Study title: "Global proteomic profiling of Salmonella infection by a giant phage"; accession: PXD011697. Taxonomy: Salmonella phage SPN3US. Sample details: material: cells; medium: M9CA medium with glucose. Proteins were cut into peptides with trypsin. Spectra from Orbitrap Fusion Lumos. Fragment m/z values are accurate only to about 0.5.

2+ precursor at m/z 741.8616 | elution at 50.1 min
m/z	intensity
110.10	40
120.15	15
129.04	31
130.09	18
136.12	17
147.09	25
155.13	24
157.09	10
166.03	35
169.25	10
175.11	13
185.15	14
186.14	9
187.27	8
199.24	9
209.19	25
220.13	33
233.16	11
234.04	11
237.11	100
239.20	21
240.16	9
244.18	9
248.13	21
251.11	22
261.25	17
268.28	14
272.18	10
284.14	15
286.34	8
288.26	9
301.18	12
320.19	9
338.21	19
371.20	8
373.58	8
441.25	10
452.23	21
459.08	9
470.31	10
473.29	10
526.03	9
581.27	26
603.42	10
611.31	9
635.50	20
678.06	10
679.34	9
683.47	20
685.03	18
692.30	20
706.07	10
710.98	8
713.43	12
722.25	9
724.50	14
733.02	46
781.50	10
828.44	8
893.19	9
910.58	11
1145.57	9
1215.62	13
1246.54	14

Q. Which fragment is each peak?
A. 110.10 (imm(H)); 120.15 (imm(F)); 129.04 (y(1)-H2O); 136.12 (imm(Y)); 147.09 (y(1)); 209.19 (a(2)); 237.11 (b(2)); 248.13 (y(2)); 320.19 (b(3)-H2O); 338.21 (b(3)); 452.23 (y(4)); 581.27 (y(5)); 692.30 (y(12)^2); 733.02 (precursor-H2O^2); 781.50 (y(7)); 1145.57 (y(10)); 1246.54 (y(11))

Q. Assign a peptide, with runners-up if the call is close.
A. VHTSNYSIEGFTK (confidence 99%)

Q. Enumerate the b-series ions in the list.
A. b2 and b3.

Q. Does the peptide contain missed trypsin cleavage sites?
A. No missed cleavages.

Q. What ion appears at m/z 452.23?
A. The identity of the m/z 452.23 peak is y(4): the last 4 residues (GFTK), charge 1+.

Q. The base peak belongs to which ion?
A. At m/z 237.11: b(2), corresponding to the first 2 residues (VH), charge 1+.